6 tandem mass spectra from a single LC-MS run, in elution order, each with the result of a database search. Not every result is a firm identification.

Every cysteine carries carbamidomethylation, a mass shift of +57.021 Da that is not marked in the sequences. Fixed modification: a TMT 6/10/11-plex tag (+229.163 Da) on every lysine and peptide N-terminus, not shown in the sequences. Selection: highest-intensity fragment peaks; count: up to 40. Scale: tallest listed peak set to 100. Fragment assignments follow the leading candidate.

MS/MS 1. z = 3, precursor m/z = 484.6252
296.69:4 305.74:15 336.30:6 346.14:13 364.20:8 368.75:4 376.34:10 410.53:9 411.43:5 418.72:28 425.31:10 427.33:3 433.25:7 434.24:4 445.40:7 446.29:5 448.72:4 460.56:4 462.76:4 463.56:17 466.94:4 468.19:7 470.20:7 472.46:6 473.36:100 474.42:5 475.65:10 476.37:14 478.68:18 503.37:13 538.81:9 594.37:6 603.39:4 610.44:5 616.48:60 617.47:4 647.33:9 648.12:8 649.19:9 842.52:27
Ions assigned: 473.36 y2, 616.48 b4, 418.72 y5++, 842.52 b6, 478.68 prec-H2O+++, 305.74 y3++, 503.37 b3, 376.34 y1, 475.65 y6++, 538.81 b8++, 610.44 y3, 474.42 y2 iso1, 617.47 b4 iso1
Best hit: SSVIPEHPK
Match probability: 95%
Next best: none

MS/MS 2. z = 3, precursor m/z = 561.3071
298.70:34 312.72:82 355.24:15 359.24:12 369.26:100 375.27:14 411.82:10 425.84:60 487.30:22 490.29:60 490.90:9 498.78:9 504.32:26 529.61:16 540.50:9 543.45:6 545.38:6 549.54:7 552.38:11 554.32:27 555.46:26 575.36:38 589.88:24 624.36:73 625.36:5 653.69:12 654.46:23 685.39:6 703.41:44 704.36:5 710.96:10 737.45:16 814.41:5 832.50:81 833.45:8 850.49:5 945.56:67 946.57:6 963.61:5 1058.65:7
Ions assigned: 369.26 b4++, 312.72 b3++, 832.50 y7 or b5-H2O, 624.36 b3, 945.56 y8, 490.29 b6++, 425.84 b5++, 703.41 y6, 575.36 y5, 554.32 b7++, 504.32 y4, 654.46 b9++, 487.30 b2, 737.45 b4, 375.27 y3, 359.24 b1, 710.96 b10++, 1058.65 y9, 946.57 y8 iso1, 545.38 b7-H2O++, 685.39 y6-H2O, 625.36 b3 iso1, 704.36 y6 iso1, 814.41 y7-H2O, 850.49 b5
Best hit: EQHLLEQAELSR
Match probability: 99%
Next best: none

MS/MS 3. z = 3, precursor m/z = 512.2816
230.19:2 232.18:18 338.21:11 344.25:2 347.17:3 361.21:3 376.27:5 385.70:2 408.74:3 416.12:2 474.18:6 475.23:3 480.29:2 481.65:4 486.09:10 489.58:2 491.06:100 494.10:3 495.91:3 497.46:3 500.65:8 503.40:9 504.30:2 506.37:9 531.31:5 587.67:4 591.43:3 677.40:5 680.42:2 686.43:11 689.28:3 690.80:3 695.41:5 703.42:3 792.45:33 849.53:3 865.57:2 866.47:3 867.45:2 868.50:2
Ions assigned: 506.37 prec-H2O+++, 376.27 y1, 361.21 b1
Best hit: MDPQEMVVK
Match probability: 45%
Next best: DANGVSRGVGFAR 15%; something else 40%
The evidence is split between these peptides.

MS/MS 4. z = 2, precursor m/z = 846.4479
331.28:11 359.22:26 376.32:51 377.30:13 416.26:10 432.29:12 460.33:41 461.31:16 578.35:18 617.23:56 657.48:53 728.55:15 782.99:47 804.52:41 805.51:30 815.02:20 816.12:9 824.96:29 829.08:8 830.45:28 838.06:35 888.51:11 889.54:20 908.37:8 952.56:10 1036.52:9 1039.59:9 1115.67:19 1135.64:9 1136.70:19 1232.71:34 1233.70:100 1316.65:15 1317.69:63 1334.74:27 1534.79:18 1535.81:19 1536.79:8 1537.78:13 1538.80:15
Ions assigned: 617.23 y9++, 376.32 y1, 460.33 b2, 804.52 y5, 1232.71 y9, 359.22 b1, 578.35 y3, 461.31 b2 iso1, 1316.65 b10, 377.30 y1 iso1, 432.29 a2, 888.51 b6, 331.28 a1, 1135.64 y8
Best hit: ETPPSFPESDK
Match probability: 99%
Next best: none

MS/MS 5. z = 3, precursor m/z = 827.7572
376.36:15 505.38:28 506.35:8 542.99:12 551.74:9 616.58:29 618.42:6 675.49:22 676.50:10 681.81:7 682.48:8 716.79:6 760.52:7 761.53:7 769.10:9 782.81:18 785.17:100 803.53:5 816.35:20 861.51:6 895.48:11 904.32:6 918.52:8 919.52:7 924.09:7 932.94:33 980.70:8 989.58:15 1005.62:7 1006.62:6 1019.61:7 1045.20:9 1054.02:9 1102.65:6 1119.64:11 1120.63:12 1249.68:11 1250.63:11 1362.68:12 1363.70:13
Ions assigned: 505.38 y2, 675.49 y4, 782.81 y12++ or b13++, 376.36 y1, 1363.70 b11 iso1, 1120.63 b9, 1362.68 b11, 1119.64 y8, 1249.68 b10, 676.50 y4 iso1, 918.52 y6 or b7, 506.35 y2 iso1, 1019.61 b8, 760.52 b5, 1005.62 y7, 618.42 y3, 803.53 y5
Best hit: EVGNMTGTTEINSDQGLEK
Match probability: 99%
Next best: none

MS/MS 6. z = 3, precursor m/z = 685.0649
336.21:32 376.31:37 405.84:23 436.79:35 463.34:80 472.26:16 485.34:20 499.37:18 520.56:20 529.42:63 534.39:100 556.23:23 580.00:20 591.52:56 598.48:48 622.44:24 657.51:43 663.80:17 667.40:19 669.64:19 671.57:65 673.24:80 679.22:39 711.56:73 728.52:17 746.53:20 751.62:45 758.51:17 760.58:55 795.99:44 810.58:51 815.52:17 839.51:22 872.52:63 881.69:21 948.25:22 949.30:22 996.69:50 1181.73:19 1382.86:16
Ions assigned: 534.39 y3, 463.34 y2, 711.56 b5, 671.57 y4, 529.42 y9++, 872.52 y7, 591.52 b10++, 760.58 b14++, 810.58 b6, 996.69 b8, 598.48 b4, 751.62 b14-H2O++, 795.99 b15++, 679.22 prec-H2O+++, 376.31 y1, 436.79 y7++, 336.21 y4++, 622.44 y11++, 405.84 b6++, 556.23 b9++, 839.51 b16++, 881.69 b7, 485.34 b3, 520.56 y9-H2O++, 1181.73 b10, 815.52 y6, 728.52 y13++, 758.51 y5, 472.26 y8++, 1382.86 b13
Best hit: AALILVADNAGGSHASK
Match probability: 99%
Next best: none

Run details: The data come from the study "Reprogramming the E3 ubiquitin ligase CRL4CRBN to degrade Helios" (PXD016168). Source species: Homo sapiens. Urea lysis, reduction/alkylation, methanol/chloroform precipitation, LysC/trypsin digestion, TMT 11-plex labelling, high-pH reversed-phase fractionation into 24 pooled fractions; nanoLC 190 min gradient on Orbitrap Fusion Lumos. The sample: run type: fraction series; strain: Jurkat; material: cells; health: T-cell acute lymphoblastic leukemia cell line; time: 4 hours; tmt channels: vehicle (DMSO) x3, ALV1 1 µM, ALV2 1 µM; fraction: 22. The sample was digested using trypsin. Spectra were recorded on Orbitrap Fusion Lumos using CID fragmentation. Fragment m/z values are accurate only to about 0.5.